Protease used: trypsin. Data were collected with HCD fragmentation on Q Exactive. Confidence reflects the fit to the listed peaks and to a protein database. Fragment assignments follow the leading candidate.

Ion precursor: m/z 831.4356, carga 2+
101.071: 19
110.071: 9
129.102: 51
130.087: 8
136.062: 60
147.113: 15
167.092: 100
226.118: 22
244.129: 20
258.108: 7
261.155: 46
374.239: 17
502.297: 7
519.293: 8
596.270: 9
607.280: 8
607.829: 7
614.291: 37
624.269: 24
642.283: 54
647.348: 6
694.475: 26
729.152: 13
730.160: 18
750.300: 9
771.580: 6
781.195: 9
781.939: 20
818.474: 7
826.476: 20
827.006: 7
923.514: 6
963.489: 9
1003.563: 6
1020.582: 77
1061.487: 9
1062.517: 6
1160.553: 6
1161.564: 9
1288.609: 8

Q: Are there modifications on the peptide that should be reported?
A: Yes. On the peptide: carbamidomethylation on H6.

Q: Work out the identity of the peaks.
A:
101.071 immonium Q
110.071 immonium H
129.102 y1-H2O
130.087 y1-NH3
147.113 y1
226.118 internal-GPA
244.129 y2-NH3
258.108 b3-H2O
261.155 y2
374.239 y3
502.297 y4
519.293 internal-PPGPAV
607.829 y11^2
614.291 a6
624.269 b6-H2O
642.283 b6
826.476 y8
1003.563 y10-NH3
1020.582 y10

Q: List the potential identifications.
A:
  SSTATH[Carbamidomethyl]PPGPAVQLNK | probable, 90%

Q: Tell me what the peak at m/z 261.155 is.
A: mz=261.155; ion=y2; description=the last 2 residues (NK), charge 1+

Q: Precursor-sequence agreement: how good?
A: The calculated m/z comes out at 831.4339, for an error of +2.0 ppm.

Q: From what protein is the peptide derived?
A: Ribosomal RNA processing protein 1 homolog B (RRP1B, Q14684), residues 661 to 676.

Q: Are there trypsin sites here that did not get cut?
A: There are none.